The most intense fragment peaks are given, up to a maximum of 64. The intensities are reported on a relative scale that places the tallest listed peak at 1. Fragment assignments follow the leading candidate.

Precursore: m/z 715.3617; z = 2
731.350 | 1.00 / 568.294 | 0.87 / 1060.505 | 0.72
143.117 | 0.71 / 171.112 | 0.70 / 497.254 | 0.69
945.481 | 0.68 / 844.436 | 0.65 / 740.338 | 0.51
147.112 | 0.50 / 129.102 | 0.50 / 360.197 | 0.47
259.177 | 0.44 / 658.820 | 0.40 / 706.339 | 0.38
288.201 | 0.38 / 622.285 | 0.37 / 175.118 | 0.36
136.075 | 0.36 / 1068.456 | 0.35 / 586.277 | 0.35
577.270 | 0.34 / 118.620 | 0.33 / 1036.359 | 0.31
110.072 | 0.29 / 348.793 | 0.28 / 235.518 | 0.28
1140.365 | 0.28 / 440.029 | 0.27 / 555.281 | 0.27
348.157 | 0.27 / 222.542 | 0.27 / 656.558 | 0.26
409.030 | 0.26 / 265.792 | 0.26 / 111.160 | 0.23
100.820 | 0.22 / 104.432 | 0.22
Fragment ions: H immonium 110.072, Y immonium 136.075, a2 143.117, b2 171.112, y1 175.118, y3 360.197, y4 497.254, y5 568.294, b6 586.277, y12 2+ 658.820, p-H2O 2+ 706.339, y6 731.350, y7 844.436, y8 945.481, y9 1060.505
Candidates, best first:
- LGAQDTLYAHQGR: secure
Calculated monoisotopic mass: 1428.7110 Da
Error: -1.5 ppm
Intensity explained: 54%
Precursor neutral mass: 1428.709 Da
Peptide ends: one end was not made by the enzyme

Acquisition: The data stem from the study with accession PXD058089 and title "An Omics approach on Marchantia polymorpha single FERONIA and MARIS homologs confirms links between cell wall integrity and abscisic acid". Sampled organism(s): Marchantia polymorpha. Recorded for this sample: run type: fraction series; material: thallus with rhizoids; pooled conditions: Tak-1, Tak-2, Mpfer-1, Mpmri-1; extract: strong cation exchange fractionation; fraction: SCX fraction 8. The proteins underwent trypsin digestion. Instrument and fragmentation method: Q Exactive Plus, HCD.